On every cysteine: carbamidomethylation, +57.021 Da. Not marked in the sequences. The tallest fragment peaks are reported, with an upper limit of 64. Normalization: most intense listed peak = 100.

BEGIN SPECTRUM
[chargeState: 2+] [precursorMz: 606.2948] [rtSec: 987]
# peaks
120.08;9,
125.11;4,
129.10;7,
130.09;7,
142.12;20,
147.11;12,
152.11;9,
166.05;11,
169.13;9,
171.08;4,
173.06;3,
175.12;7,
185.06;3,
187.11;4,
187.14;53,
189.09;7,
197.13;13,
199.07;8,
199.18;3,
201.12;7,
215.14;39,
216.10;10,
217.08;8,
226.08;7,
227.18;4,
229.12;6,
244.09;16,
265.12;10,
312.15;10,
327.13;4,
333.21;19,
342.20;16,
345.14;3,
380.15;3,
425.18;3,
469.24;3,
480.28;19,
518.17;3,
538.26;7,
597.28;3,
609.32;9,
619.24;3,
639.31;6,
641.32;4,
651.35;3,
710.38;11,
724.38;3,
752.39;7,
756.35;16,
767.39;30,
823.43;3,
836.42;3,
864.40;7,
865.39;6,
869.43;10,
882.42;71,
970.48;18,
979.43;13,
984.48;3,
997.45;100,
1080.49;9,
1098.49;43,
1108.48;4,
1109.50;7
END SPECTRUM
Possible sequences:
1) LTDN(deam)GTEFSVK (confidence 0.99)
PTMs: deamidation on N4
Elemental formula: C52H82N12O21
Calculated monoisotopic mass: 1210.5717 Da
Intensity explained: 66%
Bonds covered: 8 of 10
From protein: Kinesin-like protein KIF11 (KIF11, P52732)
Neutral mass: 1210.575 Da
Peak identities: 147.11 y(1) | 333.21 y(3) | 480.28 y(4) | 710.38 y(6) | 767.39 y(7) | 882.42 y(8) | 997.45 y(9) | 1098.49 y(10) | 215.14 b(2) | 129.10 y(1)-H2O | 130.09 y(1)-NH3 | 864.40 y(8)-H2O | 865.39 y(8)-NH3 | 979.43 y(9)-H2O | 1080.49 y(10)-H2O | 197.13 b(2)-H2O | 312.15 b(3)-H2O | 187.14 a(2) | 597.28 precursor-H2O^2+ | 173.06 N(deam)G internal | 187.11 SV internal | 189.09 TD-CO internal | 199.07 TD-H2O internal | 217.08 TD internal | 120.08 imm F

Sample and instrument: The specimen is from Homo sapiens. The protein sample was treated with trypsin for digestion. These are HCD spectra.